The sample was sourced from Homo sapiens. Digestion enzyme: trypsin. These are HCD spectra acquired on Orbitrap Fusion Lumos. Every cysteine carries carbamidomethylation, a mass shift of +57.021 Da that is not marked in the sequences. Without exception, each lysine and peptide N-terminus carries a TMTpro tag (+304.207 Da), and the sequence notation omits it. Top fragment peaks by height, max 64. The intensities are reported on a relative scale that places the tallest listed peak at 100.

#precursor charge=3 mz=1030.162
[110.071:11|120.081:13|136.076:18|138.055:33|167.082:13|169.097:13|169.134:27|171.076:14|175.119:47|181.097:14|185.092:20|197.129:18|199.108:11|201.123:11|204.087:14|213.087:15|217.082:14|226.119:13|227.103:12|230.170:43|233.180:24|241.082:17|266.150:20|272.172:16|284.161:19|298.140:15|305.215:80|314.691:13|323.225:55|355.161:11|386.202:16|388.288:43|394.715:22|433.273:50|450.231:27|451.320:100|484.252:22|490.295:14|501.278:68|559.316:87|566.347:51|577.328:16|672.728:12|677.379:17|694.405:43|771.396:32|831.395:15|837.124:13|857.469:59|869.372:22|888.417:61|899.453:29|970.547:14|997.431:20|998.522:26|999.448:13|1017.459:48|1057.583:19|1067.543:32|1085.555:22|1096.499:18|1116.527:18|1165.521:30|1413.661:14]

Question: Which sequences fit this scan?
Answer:
1. QGS[Phospho]PDQVSPVSEM[Oxidation]TSTSLYQDK, 99%

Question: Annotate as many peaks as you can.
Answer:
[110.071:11 none|120.081:13 none|136.076:18 imm. Y|138.055:33 none|167.082:13 none|169.097:13 none|169.134:27 none|171.076:14 none|175.119:47 none|181.097:14 none|185.092:20 none|197.129:18 none|199.108:11 none|201.123:11 none|204.087:14 none|213.087:15 none|217.082:14 none|226.119:13 none|227.103:12 none|230.170:43 none|233.180:24 none|241.082:17 none|266.150:20 int(VSP-H2O)|272.172:16 none|284.161:19 int(VSP)|298.140:15 none|305.215:80 cleaved tag|314.691:13 none|323.225:55 none|355.161:11 none|386.202:16 none|388.288:43 none|394.715:22 none|433.273:50 b_1|450.231:27 none|451.320:100 y_1|484.252:22 none|490.295:14 b_2|501.278:68 none|559.316:87 b_3-H3PO4|566.347:51 y_2|577.328:16 none|672.728:12 none|677.379:17 y_3-NH3|694.405:43 y_3|771.396:32 b_5-H3PO4|831.395:15 none|837.124:13 none|857.469:59 y_4|869.372:22 b_5|888.417:61 none|899.453:29 b_6-H3PO4|970.547:14 y_5|997.431:20 b_6|998.522:26 b_7-H3PO4|999.448:13 none|1017.459:48 none|1057.583:19 y_6|1067.543:32 none|1085.555:22 b_8-H3PO4|1096.499:18 b_7|1116.527:18 none|1165.521:30 b_8-H2O|1413.661:14 none]

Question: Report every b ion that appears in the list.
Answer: b1, b2, b5, b6 and b7.